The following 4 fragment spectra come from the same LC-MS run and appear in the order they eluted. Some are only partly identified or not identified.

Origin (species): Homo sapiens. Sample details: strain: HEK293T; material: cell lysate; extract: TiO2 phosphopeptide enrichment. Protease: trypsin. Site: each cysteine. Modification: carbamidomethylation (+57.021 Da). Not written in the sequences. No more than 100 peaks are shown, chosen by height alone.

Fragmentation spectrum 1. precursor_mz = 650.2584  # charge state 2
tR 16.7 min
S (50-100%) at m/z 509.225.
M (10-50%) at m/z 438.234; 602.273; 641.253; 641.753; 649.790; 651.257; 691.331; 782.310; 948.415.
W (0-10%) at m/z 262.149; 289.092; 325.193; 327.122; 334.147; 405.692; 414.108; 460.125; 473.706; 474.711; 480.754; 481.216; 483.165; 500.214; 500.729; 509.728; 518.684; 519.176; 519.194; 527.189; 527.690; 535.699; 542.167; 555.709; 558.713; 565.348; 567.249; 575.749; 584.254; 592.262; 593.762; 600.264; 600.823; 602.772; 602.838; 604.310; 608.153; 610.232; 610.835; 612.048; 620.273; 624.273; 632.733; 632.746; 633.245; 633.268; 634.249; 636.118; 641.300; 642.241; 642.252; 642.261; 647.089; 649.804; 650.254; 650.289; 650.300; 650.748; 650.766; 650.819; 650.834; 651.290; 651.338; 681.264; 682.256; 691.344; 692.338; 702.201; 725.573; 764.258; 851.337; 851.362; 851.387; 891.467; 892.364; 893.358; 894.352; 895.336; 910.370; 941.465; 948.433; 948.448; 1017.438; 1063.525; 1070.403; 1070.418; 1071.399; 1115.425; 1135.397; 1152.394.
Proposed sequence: QTCQTY[+79.9663]SFGK
Confidence in the match: good, 95%
Modified residues: phosphorylation on Y6 | Molecular formula: C52H79N14O21PS | Stretches of unproven order: Q1-T2, S7-K10
Annotation:
- y4, 438.234
- y8-NH3++, 527.189
- y8-NH3++ iso1, 527.690
- y8++, 535.699
- p-H2O++, 641.253
- p-H2O++ iso1, 641.753
- p-H2O++ iso2, 642.252
- p-H2O++ iso2, 642.261
- p++, 650.254
- y5, 681.264
- y6, 782.310
- y7-H2O, 892.364
- y7, 910.370
- y8, 1070.403
- b9-H2O, 1135.397

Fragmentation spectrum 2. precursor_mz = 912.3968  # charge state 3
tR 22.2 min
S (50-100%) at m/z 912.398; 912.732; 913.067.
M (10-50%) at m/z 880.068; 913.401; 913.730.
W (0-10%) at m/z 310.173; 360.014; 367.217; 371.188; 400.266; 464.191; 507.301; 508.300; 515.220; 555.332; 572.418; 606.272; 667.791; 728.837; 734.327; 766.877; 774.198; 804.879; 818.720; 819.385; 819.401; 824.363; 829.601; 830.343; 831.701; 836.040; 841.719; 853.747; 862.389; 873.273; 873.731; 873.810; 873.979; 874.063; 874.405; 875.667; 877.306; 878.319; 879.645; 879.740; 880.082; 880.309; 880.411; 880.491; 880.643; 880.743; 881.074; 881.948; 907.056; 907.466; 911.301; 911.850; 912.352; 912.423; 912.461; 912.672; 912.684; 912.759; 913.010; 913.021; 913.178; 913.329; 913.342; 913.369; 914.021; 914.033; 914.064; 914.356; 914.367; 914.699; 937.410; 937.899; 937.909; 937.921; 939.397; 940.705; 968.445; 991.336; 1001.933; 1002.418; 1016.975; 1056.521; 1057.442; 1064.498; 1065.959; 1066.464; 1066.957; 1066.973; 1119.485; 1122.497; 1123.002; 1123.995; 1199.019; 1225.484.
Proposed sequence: GGS[+79.9663]PIIQEPEEPSEHREESS[+79.9663]PRK
Confidence in the match: fair, 80%
Other possibilities: GGS[+79.9663]PIIQEPEEPSEHREES[+79.9663]SPRK (speculative, 10%)
Annotation for the first candidate:
- y3, 400.266
- y10++, 667.791
- y20+++, 818.720
- y13++, 824.363
- p-H3PO4+++, 879.740
- p-H3PO4+++ iso1, 880.068
- p-H3PO4+++ iso1, 880.082
- p-H3PO4+++ iso2, 880.411
- p-H3PO4+++ iso3, 880.743
- p+++, 912.398
- y15++, 937.410
- y16++, 1001.933
- y17-H3PO4++, 1016.975
- y17-NH3++, 1057.442
- y17++, 1065.959
- y17++ iso1, 1066.464
- y17++ iso2, 1066.957
- y17++ iso2, 1066.973
- b20-H3PO4++, 1119.485
- y18++, 1122.497
- y18++ iso1, 1123.002

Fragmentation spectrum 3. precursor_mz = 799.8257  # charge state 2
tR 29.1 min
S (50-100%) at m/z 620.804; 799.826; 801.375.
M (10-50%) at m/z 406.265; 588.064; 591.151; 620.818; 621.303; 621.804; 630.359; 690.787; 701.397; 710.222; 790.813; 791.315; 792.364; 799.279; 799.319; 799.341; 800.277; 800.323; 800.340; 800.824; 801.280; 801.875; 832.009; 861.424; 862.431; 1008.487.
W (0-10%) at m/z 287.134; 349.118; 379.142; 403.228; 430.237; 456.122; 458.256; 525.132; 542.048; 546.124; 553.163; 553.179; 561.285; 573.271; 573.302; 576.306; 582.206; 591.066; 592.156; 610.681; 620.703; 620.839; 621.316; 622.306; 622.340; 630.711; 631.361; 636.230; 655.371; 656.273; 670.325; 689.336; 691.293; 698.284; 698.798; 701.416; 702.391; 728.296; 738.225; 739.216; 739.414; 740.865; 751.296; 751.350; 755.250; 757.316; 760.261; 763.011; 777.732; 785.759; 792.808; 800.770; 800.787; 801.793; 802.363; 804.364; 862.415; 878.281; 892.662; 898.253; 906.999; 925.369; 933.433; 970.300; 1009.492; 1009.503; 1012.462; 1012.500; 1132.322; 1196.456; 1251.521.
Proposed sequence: SMEY[+79.9663]FCAQVQQK
Confidence in the match: firm, 99%
Modified residues: phosphorylation on Y4 | Molecular formula: C65H100N17O24PS2 | Stretches of unproven order: S1-M2, Q8-V9, Q10-K12
Annotation:
- internal-FCA, 379.142
- y3, 403.228
- b4, 591.151
- b4 iso1, 592.156
- y5, 630.359
- y5 iso1, 631.361
- y10++, 690.787
- y10++ iso1, 691.293
- y6, 701.397
- a5, 710.222
- b5, 738.225
- p-H2O++, 790.813
- p-H2O++ iso1, 791.315
- p++, 799.826
- p++ iso1, 800.323
- y7, 861.424
- y7 iso1, 862.431
- b6, 898.253
- y8, 1008.487
- y8 iso1, 1009.492
- y9, 1251.521

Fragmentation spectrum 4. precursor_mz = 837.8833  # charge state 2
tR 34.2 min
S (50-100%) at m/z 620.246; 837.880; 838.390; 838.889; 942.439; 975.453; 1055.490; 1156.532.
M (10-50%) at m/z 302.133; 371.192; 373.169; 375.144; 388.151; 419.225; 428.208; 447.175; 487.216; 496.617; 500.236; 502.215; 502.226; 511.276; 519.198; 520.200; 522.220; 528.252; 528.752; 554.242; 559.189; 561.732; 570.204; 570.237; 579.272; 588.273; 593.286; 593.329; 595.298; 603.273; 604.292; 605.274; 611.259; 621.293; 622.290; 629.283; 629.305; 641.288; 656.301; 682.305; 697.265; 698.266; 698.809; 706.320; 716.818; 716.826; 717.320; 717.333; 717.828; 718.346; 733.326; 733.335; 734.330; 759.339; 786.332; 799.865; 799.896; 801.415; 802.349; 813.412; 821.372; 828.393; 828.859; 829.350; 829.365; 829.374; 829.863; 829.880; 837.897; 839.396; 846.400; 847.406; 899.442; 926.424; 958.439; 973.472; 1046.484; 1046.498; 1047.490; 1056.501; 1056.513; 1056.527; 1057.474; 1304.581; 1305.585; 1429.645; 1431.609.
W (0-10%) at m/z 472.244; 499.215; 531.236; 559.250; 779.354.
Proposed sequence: LEQEEAELLTY[+79.9663]TR
Confidence in the match: firm, 99%
Modified residues: phosphorylation on Y11 | Molecular formula: C69H112N17O29P | Stretches of unproven order: L1-E2, Y11-R13
Annotation:
- b3, 371.192
- a4, 472.244
- b4, 500.236
- y3, 519.198
- y3 iso1, 520.200
- y9-H2O++, 579.272
- y9++, 588.273
- b5-H2O, 611.259
- y4, 620.246
- b5, 629.283
- b6-H2O, 682.305
- y11++, 716.818
- y11++ iso1, 717.320
- y5, 733.326
- y6-H2O, 828.393
- b7, 829.350
- p-NH3++, 829.374
- p-NH3++ iso1, 829.880
- p++, 837.880
- y6, 846.400
- y6 iso1, 847.406
- b8, 942.439
- y7-NH3, 958.439
- y7, 975.453
- y8, 1046.498
- y10, 1304.581